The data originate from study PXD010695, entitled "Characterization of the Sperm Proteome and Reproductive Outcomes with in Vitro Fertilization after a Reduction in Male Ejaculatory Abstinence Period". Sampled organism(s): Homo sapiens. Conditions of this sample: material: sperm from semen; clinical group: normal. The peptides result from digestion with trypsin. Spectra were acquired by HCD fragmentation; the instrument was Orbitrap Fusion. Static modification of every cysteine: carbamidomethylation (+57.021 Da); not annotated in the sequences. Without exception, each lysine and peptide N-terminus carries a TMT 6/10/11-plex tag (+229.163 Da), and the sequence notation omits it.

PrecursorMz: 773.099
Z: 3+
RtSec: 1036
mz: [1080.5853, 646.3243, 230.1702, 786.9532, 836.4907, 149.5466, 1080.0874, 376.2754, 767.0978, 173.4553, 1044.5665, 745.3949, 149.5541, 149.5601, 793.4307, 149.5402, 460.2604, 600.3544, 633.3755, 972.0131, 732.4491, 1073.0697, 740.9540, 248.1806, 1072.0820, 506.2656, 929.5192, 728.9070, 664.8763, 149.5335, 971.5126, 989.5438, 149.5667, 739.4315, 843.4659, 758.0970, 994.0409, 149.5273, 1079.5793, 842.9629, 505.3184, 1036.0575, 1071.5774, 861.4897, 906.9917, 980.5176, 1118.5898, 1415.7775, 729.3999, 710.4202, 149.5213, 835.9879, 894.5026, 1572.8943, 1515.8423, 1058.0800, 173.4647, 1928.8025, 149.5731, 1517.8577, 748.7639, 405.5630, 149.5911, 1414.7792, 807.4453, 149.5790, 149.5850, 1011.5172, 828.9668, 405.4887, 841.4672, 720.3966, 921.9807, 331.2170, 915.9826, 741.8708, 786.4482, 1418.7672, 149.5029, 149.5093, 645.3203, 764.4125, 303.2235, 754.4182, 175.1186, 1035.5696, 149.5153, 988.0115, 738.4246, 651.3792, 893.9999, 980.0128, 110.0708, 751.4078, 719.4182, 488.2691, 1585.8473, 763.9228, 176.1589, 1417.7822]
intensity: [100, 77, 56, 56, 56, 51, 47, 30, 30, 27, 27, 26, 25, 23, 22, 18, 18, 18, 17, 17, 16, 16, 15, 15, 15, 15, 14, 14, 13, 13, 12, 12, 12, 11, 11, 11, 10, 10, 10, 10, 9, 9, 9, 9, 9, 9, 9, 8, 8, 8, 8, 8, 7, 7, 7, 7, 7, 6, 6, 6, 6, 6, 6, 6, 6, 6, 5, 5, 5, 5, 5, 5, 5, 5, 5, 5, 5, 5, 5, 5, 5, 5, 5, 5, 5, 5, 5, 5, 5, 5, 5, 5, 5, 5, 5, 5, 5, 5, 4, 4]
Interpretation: TEADVPKEQEVQEK
Confidence: firm
Mods: only the fixed ones
Formula: C92[13C]12H172N21[15N]3O34
Share of listed intensity explained: 46%
Cleavages seen: 13 of 13
Source protein: Testis-expressed basic protein 1 (TSBP1, Q5SRN2)
Stretches of unproven order: none
Fragment assignments:
* 230.1702 = whole tag
* 303.2235 = a1
* 331.2170 = b1
* 376.2754 = y1
* 460.2604 = b2
* 505.3184 = y2
* 600.3544 = b7^2
* 633.3755 = y3
* 646.3243 = b4
* 664.8763 = b8^2
* 720.3966 = b9-NH3^2
* 728.9070 = b9^2
* 732.4491 = y4
* 738.4246 = y8^2
* 745.3949 = b5
* 767.0978 = precursor-H2O^3
* 786.9532 = y9^2
* 793.4307 = b10^2
* 836.4907 = y10^2
* 841.4672 = int(PKEQE)
* 842.9629 = b11^2
* 843.4659 = b11^2+i
* 861.4897 = y5
* 893.9999 = y11^2
* 894.5026 = y11^2+i
* 906.9917 = b12^2
* 929.5192 = y12^2
* 971.5126 = b13^2
* 972.0131 = b13^2+i
* 989.5438 = y6
* 994.0409 = y13^2
* 1118.5898 = y7
* 1572.8943 = y9
* 1585.8473 = b10